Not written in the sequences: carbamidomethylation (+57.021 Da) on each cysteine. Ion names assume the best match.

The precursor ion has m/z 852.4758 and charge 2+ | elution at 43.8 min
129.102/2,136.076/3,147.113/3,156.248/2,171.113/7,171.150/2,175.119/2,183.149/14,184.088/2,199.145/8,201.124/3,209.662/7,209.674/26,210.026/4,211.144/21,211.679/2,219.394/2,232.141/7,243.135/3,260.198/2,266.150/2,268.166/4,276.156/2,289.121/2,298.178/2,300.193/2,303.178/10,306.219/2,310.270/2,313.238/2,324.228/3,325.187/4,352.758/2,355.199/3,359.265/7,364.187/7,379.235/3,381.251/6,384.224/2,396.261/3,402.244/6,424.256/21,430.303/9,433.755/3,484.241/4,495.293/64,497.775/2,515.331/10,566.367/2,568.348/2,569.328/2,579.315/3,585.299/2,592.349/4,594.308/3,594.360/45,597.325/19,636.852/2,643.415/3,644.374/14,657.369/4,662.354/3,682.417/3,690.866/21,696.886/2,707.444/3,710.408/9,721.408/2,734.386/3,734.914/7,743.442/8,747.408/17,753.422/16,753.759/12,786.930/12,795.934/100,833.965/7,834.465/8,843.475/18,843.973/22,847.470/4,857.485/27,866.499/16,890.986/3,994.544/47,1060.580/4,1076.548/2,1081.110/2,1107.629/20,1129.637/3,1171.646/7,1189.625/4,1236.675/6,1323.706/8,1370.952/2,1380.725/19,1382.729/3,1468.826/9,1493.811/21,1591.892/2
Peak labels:
  171.11 int. LG
  175.12 y1
  183.15 a2
  211.14 b2
  232.14 y2
  243.14 int. EI
  268.17 int. PLG
  303.18 y3
  306.22 b3-H2O
  324.23 b3
  355.20 int. PLGS
  381.25 b4
  402.24 y4
  484.24 int. PLGSE
  497.78 y9²⁺
  515.33 y5
  569.33 a6
  579.32 b6-H2O
  597.33 b6
  644.37 y6
  662.35 y12²⁺
  682.42 a7
  690.87 y13²⁺
  710.41 b7
  743.44 y7
  747.41 y14²⁺
  786.93 y15-H2O²⁺
  795.93 y15²⁺
  843.48 parent-H2O²⁺
  843.97 parent-H2O²⁺+i
  847.47 b8
  857.49 y8
  994.54 y9
  1060.58 b10
  1107.63 y10
  1189.63 b11
  1236.68 y11
  1323.71 y12
  1380.73 y13
  1493.81 y14
Peptide: IPLGSEIHNVELVAGR
Certainty: 0.99
Other candidates: n/a
Molecular formula: C75H126N22O23
Monoisotopic mass: 1702.9366 Da
Error: +0.3 ppm
Intensity explained: 57%
Backbone bonds with an ion: 15 of 15
Protein's organism: Synechocystis sp.
Order not fixed by the main ion series: none
Another precursor seems to contribute: VVTPPAIVNPTPVTPAHPPTPVVEK (3+), giving y1 147.11, b2 199.15, y2 276.16, b3 300.19, y8 866.50, y11 1171.65, y14 1468.83

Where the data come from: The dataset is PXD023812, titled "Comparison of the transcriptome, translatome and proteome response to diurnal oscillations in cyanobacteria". Sample from Synechocystis sp. PCC 6803 substr. GT-I. Experimental condition: strain: PCC 6803 substrain GT-I; material: cells; medium: BG-11; setting: turbidostat photobioreactor, artificial day-night light regime, 7% CO2. The proteins had been digested by trypsin. Instrument = Q Exactive HF; fragmentation = HCD.